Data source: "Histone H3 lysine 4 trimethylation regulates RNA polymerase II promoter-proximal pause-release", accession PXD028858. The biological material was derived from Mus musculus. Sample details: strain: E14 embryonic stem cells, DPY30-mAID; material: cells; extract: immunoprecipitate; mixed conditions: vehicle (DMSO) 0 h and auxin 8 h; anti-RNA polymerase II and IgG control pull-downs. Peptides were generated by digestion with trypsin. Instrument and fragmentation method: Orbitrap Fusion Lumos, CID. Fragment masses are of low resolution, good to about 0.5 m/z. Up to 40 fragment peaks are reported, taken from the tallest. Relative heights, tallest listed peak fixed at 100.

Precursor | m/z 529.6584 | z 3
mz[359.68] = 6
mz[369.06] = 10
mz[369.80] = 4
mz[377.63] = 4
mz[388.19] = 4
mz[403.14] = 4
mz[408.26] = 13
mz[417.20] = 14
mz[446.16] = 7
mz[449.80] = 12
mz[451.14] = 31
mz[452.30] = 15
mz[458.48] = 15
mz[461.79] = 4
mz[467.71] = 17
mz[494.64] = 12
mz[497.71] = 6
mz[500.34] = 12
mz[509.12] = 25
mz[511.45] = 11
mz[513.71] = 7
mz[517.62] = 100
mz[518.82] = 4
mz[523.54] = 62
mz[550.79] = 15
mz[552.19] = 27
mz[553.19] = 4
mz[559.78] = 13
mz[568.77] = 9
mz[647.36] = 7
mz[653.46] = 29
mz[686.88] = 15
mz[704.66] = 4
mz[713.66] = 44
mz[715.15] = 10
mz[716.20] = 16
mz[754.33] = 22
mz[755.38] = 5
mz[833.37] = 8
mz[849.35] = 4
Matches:
#1 TLK(tmtpro)GETTTK(tmtpro) (high)
Modifications: a TMTpro tag on K3 and a TMTpro tag on K9 | Formula: C57[13C]14H125N13[15N]4O22 | Calculated mass: 1585.9536 Da | Error: -0.2 ppm | Cleavages seen: 6 of 8 | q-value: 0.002 | Protein: Immunoglobulin G-binding protein G (spg, P06654) | Organism: Streptococcus sp.
Annotation:
* 451.14 = y1
* 552.19 = y2
* 653.46 = y3
* 754.33 = y4
* 377.63 = y4++
* 686.88 = y7++
* 647.36 = b3
* 833.37 = b5
* 417.20 = b5++
* 467.71 = b6++
* 568.77 = b8++
* 461.79 = y6-H2O++
* 408.26 = b5-H2O++
* 559.78 = b8-H2O++
* 458.48 = y7+++ or b6-H2O++
* 523.54 = prec-H2O+++
* 553.19 = y2 isotope
* 755.38 = y4 isotope